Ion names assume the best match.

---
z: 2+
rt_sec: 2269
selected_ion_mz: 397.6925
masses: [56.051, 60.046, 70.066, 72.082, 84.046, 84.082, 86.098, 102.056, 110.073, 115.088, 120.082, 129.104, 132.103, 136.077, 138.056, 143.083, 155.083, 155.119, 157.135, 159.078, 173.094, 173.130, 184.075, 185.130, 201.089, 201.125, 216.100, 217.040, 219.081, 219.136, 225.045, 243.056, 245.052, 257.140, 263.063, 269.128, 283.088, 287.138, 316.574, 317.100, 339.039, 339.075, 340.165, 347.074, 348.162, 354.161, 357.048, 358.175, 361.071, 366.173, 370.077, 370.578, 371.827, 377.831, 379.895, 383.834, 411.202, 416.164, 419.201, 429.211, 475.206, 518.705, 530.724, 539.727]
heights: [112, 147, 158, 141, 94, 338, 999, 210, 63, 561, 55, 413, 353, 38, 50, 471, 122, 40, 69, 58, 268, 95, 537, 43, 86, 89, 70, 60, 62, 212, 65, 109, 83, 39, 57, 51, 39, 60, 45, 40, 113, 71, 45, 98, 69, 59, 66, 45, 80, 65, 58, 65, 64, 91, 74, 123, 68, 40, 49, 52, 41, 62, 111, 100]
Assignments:
mz,ion
60.046,immonium S
86.098,immonium L/I
115.088,a2
132.103,y1
143.083,b2
201.125,y2-H2O
216.100,int(ASG)
219.136,y2
269.128,b4-H2O
287.138,b4
340.165,b5-H2O
348.162,y3-H2O
358.175,b5
366.173,y3
411.202,b6-H2O
419.201,y4-H2O
429.211,b6
Putative peptide: AASGAAM[Oxidation]SL, 99%
Modifications: oxidation on M7 | Calculated mass: 793.3640 Da | Explained intensity: 41% | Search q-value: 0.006 | Protein match: Amino acid transporter heavy chain SLC3A2 (SLC3A2, P08195) | Location: 127-135 | Species: Homo sapiens | Stretches of unproven order: S3-G4

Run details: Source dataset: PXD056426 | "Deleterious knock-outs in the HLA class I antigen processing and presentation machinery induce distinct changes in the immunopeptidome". The sample comes from Homo sapiens. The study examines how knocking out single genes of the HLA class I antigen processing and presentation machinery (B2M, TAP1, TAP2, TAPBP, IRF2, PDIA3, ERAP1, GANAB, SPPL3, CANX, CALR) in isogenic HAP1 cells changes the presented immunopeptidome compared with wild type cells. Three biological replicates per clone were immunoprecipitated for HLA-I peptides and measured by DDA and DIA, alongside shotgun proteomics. Recorded for this sample: strain: HAP1; material: cultured cells; extract: HLA class I immunopeptides (W6/32 immunoprecipitation). Undigested sample; no protease applied. MS instrument: Q Exactive HF | fragmentation: HCD.